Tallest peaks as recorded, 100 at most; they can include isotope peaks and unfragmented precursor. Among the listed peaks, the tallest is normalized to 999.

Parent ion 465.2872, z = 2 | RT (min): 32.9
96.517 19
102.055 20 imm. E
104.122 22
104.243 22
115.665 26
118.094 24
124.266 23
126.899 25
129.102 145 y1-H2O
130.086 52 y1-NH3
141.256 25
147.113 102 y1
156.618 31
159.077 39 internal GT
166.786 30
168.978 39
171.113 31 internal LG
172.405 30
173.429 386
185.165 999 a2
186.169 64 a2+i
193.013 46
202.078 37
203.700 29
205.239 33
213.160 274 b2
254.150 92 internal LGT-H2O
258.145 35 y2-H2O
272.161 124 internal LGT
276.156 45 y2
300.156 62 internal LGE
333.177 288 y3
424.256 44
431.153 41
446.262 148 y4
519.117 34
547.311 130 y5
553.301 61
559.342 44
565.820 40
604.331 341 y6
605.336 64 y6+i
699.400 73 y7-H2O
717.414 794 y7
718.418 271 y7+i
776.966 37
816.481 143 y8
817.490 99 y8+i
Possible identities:
  IVLGTLGEK, 0.99
Modifications: none | Chemical formula: C42H76N10O13 | Theoretical neutral mass: 928.5593 Da | Precursor mass error: +0.6 ppm | Matched intensity: 79% | Backbone bonds with an ion: 8 of 8 | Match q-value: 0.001 | Neutral mass: 928.560 Da

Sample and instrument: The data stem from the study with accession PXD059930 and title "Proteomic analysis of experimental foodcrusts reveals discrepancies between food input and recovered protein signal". Digestion enzyme: trypsin. Instrument and fragmentation method: Orbitrap Fusion, HCD.